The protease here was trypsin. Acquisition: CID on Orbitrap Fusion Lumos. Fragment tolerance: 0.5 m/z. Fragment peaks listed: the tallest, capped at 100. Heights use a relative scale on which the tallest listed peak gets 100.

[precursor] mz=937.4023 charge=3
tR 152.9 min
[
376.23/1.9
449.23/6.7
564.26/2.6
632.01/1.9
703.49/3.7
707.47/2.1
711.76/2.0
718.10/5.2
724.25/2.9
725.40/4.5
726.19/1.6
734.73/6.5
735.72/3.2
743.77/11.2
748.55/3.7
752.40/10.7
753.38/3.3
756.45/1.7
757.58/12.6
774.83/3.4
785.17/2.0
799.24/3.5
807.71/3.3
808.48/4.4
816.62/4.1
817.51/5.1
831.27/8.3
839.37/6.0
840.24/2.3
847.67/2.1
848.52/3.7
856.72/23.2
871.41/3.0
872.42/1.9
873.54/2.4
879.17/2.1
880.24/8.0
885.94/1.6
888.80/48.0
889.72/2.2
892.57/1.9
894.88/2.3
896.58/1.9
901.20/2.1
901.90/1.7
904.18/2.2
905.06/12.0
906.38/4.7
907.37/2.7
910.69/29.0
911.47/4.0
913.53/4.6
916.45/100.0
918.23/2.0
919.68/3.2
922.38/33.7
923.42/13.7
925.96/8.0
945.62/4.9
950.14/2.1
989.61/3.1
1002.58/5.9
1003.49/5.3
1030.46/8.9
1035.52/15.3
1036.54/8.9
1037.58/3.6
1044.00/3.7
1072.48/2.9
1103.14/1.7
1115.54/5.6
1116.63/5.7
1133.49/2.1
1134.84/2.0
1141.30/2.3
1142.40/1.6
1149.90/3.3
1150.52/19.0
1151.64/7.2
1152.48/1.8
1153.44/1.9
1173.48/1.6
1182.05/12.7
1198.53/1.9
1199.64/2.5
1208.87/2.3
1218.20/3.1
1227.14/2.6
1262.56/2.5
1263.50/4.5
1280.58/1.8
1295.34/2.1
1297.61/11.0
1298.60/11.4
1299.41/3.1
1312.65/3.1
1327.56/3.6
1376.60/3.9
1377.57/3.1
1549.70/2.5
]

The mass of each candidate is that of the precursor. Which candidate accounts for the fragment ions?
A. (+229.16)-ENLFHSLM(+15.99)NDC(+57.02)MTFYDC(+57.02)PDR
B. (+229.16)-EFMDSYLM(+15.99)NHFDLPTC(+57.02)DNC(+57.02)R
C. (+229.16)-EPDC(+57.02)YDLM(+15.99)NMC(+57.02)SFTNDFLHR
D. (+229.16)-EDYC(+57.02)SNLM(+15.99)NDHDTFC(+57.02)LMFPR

B
Matched b and y fragment ions: 2 for A, 22 for B, 2 for C and 1 for D.

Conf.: confident, 99%
Ion assignments: 888.80 b12^2+, 922.38 y7, 1150.52 y9, 1035.52 y8, 923.42 y7 M+1, 757.58 b10^2+, 905.06 y14^2+, 1297.61 y10, 752.40 b4, 1036.54 y8 M+1, 831.27 b11^2+, 1151.64 y9 M+1, 449.23 y3, 1002.58 b6, 1115.54 b7, 1376.60 b9, 848.52 y13^2+, 1044.00 b15^2+, 774.83 y12^2+, 753.38 b4 M+1, 1377.57 b9 M+1, 724.25 y5, 564.26 y4, 1262.56 b8, 1133.49 y9-17